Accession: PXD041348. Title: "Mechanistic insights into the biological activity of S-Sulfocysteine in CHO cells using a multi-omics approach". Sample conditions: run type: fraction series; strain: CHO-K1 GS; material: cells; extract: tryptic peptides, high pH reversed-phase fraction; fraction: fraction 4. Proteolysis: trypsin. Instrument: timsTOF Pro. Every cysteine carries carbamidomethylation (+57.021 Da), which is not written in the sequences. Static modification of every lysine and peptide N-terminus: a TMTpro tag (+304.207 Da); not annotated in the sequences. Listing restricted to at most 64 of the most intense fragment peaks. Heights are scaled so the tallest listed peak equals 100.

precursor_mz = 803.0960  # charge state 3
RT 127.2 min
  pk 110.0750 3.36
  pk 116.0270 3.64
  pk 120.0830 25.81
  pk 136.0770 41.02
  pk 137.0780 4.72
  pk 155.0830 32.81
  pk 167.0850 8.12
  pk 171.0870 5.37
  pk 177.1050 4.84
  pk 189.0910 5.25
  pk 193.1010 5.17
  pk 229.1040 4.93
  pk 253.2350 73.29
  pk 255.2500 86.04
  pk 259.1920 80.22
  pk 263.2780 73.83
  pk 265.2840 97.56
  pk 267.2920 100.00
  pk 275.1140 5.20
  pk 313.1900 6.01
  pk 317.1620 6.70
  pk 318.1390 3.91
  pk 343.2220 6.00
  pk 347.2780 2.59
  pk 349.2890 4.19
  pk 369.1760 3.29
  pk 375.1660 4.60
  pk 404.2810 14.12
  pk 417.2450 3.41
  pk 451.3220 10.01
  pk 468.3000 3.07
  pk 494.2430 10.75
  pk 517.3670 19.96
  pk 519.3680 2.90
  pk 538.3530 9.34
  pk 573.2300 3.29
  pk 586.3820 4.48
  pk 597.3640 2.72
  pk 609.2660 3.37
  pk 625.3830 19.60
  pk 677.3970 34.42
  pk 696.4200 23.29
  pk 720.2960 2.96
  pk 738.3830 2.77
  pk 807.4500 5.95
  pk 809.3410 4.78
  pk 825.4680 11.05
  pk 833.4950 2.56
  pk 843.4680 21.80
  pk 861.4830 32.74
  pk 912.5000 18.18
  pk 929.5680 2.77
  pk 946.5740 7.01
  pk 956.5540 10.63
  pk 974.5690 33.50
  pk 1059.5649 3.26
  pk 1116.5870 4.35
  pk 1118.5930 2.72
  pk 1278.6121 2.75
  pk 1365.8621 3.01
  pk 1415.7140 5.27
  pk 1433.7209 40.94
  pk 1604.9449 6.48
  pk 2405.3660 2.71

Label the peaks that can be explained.
451.3220 y1; 538.3530 y2; 625.3830 y3; 696.4200 y4; 825.4680 y5; 912.5000 y6; 1059.5649 y7; 1116.5870 y8; 1433.7209 y11; 404.2810 b1; 517.3670 b2; 677.3970 b3; 861.4830 b5; 974.5690 b6; 807.4500 y5-H2O; 1415.7140 y11-H2O; 843.4680 b5-H2O; 956.5540 b6-H2O; 946.5740 a6; 375.1660 internal PGYG; 609.2660 internal PGYGFS; 120.0830 immonium F; 136.0770 immonium Y

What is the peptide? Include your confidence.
{"VICPSIPGYGFSEASSK": 0.99}

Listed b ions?
b1, b2, b3, b5 and b6.